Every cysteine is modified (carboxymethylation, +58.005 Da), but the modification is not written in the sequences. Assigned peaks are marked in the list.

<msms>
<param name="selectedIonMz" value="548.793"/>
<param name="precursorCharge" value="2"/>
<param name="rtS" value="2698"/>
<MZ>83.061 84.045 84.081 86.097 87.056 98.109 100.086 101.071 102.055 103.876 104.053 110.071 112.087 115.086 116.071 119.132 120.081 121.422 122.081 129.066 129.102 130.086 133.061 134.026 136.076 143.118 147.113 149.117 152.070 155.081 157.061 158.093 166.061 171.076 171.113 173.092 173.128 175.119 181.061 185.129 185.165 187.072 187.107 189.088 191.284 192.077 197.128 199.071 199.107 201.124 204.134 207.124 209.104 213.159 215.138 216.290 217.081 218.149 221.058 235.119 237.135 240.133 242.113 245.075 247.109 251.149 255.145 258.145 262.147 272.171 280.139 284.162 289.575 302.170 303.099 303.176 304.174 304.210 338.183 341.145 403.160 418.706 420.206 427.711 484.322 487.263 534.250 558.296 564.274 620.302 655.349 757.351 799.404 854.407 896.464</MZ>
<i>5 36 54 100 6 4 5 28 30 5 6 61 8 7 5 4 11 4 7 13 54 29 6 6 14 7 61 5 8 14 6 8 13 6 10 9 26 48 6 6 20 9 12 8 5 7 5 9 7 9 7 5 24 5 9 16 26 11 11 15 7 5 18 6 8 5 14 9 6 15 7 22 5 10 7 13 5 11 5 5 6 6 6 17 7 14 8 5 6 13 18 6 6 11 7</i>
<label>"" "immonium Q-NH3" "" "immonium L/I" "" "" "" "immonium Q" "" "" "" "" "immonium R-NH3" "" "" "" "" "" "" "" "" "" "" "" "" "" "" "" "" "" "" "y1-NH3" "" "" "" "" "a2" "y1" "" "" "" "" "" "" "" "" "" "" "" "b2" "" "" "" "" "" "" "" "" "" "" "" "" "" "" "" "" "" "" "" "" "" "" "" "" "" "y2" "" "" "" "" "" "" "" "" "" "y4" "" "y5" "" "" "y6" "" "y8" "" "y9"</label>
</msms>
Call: SLPGSPAPSQR [high, 85%]
Calculated monoisotopic mass: 1095.5673 Da
Matched intensity: 26%
Bond coverage: 7 of 10
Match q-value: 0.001
Source protein: Formin-2 (FMN2, A0A8I3VXN3)
Location: 596-606
Taxon: Callithrix jacchus
Termini: one end was not made by the enzyme
Stretches of unproven order: S1-L2, G4-S5, P8-S9

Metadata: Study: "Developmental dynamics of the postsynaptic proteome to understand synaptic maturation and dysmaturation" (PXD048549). Species in the dataset: Callithrix jacchus and Mus musculus. Recorded for this sample: health: normal; time: adult; extract: postsynaptic density fraction. Enzyme used for proteolysis: trypsin. For these measurements the instrument was Q Exactive HF-X and fragmentation was done by HCD.